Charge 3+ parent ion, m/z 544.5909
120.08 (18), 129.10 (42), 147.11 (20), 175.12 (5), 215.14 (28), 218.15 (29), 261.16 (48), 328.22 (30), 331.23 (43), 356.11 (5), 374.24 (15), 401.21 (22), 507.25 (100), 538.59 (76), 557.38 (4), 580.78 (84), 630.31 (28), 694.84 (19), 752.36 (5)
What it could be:
1. QDEVFPDREHFGR, 99%
Mass error: +1.3 ppm; Intensity explained: 58%; Backbone bonds with an ion: 7 of 12; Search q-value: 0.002; Protein: Methylcrotonyl-CoA carboxylase biotin-containing subunit beta (mccB, Q88FM4); Organism: Pseudomonas putida; Measured neutral mass: 1630.751 Da
Peaks accounted for:
y1+	175.12
y6++	401.21
y8++	507.25
y9++	580.78
y10++	630.31
y11++	694.84
y12++	752.36
b3-NH3+	356.11
parent-H2O+++	538.59
immonium F	120.08

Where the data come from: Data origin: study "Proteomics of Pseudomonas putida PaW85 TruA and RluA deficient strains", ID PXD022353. Sample organism: Pseudomonas putida KT2440. The enzyme used for digestion was trypsin. Acquisition instrument: LTQ Orbitrap XL.